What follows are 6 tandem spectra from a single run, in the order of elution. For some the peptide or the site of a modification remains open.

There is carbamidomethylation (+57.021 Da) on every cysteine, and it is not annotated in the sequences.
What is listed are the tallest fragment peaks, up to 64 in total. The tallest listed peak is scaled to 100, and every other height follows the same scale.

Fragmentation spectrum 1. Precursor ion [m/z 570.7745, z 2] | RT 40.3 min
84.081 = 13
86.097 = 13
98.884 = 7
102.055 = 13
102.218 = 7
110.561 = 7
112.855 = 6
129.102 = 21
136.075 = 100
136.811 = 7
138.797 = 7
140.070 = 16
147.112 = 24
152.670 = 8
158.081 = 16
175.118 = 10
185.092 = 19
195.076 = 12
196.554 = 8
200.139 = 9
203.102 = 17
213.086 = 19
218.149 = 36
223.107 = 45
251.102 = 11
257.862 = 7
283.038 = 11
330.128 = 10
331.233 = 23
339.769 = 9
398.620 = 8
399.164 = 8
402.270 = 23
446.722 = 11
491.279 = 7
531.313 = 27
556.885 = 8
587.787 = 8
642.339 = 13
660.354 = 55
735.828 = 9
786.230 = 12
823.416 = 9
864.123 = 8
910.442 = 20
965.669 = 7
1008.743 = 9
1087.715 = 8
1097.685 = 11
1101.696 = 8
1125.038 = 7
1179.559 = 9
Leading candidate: ETSYEEALAK
How sure: 99%
Modifications: none | Error: -0.2 ppm | Intensity explained: 64% | Backbone bonds with an ion: 8 of 9 | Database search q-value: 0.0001
Interpreted peaks: immonium K-NH3 = 84.081, immonium L/I = 86.097, a1 = 102.055, y1-H2O = 129.102, immonium Y = 136.075, y1 = 147.112, y2-H2O = 200.139, a2 = 203.102, b2-H2O = 213.086, y2 = 218.149, SY-CO internal = 223.107, SY internal = 251.102, EEA internal = 330.128, y3 = 331.233, y4 = 402.270, y8-H2O^2 = 446.722, y5 = 531.313, y6-H2O = 642.339, y6 = 660.354, y7 = 823.416, y8 = 910.442

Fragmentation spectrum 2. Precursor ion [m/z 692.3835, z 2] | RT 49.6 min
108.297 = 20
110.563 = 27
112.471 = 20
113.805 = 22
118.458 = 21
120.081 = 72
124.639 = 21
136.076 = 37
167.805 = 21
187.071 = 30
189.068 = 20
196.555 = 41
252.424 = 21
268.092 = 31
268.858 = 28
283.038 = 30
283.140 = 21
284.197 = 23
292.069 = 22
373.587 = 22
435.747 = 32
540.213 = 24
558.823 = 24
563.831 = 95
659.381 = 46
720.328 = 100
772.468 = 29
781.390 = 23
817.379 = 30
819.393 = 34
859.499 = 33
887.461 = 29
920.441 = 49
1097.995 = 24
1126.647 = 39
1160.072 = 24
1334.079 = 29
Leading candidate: GEAPGLSIGEVAKR
How sure: 90%
Modifications: none | Error: +0.5 ppm | Intensity explained: 22% | Backbone bonds with an ion: 5 of 13 | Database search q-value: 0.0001
Interpreted peaks: b2 = 187.071, y11^2 = 563.831, y6 = 659.381, y7 = 772.468, y8 = 859.499, y11 = 1126.647

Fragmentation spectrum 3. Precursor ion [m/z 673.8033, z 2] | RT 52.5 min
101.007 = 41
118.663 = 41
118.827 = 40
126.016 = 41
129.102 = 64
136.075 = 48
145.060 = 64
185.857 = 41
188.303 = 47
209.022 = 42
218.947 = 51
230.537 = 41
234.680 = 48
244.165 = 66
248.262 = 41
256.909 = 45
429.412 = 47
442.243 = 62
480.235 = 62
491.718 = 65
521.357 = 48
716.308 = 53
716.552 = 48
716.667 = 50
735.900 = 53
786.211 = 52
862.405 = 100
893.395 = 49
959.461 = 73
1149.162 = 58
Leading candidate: SGENPPDGFMAPK
How sure: 90%
Modifications: none | Error: -3.9 ppm | Intensity explained: 27% | Backbone bonds with an ion: 4 of 12 | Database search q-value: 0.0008
Interpreted peaks: y1-H2O = 129.102, b2 = 145.060, y2 = 244.165, y9^2 = 480.235, y8 = 862.405, y9 = 959.461

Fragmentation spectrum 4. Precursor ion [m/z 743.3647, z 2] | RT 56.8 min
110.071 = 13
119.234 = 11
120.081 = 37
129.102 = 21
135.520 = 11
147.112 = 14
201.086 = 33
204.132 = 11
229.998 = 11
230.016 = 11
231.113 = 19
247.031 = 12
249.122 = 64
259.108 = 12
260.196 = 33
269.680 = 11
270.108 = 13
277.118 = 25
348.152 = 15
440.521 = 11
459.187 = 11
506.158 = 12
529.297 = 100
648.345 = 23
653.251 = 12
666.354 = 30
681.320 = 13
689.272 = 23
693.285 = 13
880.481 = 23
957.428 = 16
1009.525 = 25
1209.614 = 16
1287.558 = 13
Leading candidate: EFAEETIHPGDLK
How sure: 99%
Modifications: none | Error: +0.1 ppm | Intensity explained: 76% | Backbone bonds with an ion: 8 of 12 | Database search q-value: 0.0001
Interpreted peaks: immonium H = 110.071, immonium F = 120.081, y1-H2O = 129.102, y1 = 147.112, AE internal = 201.086, a2 = 249.122, b2-H2O = 259.108, y2 = 260.196, PGD internal = 270.108, b2 = 277.118, b3 = 348.152, b4-H2O = 459.187, y5 = 529.297, y6-H2O = 648.345, y6 = 666.354, b6-H2O = 689.272, y8 = 880.481, b8 = 957.428, y9 = 1009.525, y11 = 1209.614

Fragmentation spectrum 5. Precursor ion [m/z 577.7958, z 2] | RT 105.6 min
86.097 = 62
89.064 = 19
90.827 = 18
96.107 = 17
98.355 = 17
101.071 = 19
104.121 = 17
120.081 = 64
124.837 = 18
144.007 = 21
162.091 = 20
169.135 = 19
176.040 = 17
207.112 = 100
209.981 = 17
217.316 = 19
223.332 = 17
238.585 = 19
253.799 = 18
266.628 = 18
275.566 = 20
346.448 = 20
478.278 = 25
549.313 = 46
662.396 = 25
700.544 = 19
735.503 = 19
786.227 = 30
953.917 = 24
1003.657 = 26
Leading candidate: SFEEIAGVFR
How sure: 90%
Modifications: none | Error: +0.2 ppm | Intensity explained: 41% | Backbone bonds with an ion: 3 of 9 | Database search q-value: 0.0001
Interpreted peaks: immonium L/I = 86.097, immonium F = 120.081, a2 = 207.112, y4 = 478.278, y5 = 549.313, y6 = 662.396

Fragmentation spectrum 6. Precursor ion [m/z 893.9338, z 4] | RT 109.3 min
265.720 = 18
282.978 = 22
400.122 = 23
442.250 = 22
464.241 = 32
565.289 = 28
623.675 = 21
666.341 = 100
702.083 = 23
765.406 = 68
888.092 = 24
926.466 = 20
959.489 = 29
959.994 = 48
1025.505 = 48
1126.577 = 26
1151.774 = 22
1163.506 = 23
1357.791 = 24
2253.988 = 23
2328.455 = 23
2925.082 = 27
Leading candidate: TERPVNSAAISPIMDHVVMGGGQEAMEVTTTSTR
How sure: 60%
Interpreted peaks: y4 = 464.241, y5 = 565.289, y6 = 666.341, y7 = 765.406, b9 = 926.466, b18^2 = 959.489, b18^2 isotope = 959.994, y9 = 1025.505, b11 = 1126.577

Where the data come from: In terms of species, the sample is from Sparus aurata. Recorded for this sample: material: liver; trial: net handling; time: 45 days. The protease here was trypsin. What were the spectra measured on? Q Exactive.